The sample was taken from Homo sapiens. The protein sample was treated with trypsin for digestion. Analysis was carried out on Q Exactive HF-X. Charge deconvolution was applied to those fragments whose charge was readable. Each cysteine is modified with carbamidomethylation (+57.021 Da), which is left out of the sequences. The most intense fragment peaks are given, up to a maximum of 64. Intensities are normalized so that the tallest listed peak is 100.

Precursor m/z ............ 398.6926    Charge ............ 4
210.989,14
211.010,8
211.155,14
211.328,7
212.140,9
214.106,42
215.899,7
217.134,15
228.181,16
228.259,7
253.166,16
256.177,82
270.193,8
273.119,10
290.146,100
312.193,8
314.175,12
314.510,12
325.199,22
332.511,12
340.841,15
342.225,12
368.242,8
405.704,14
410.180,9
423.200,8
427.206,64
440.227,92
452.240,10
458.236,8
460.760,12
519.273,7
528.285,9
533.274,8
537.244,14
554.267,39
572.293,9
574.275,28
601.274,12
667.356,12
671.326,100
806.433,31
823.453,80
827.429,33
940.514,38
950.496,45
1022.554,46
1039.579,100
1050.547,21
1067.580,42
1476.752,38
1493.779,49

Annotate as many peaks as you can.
{"y2 +DR": 290.146, "y3 +H": 427.206, "y3++": 214.106, "y4 +F": 574.275, "y5 +P": 671.326, "y6 +R": 827.429, "y7 +L": 940.514, "y7+++": 314.175, "b2 +RV": 256.177, "y2-NH3": 273.119, "y3-NH3": 410.180, "y6-NH3++": 405.704, "y8-NH3++": 519.273, "b3-H3PO4": 325.199, "b4-H3PO4": 440.227, "b5-H3PO4": 554.267, "b6-H3PO4": 667.356, "b7-H3PO4": 823.453, "b8-H3PO4++": 460.760, "b9-H3PO4": 1067.580, "a2": 228.181, "LR internal": 270.193, "y7+++ isotope": 314.510}

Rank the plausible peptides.
RVS[+79.9663]DNLRPFHDR
Reliability: 0.99

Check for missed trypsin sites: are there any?
Missed sites: 1, after R1.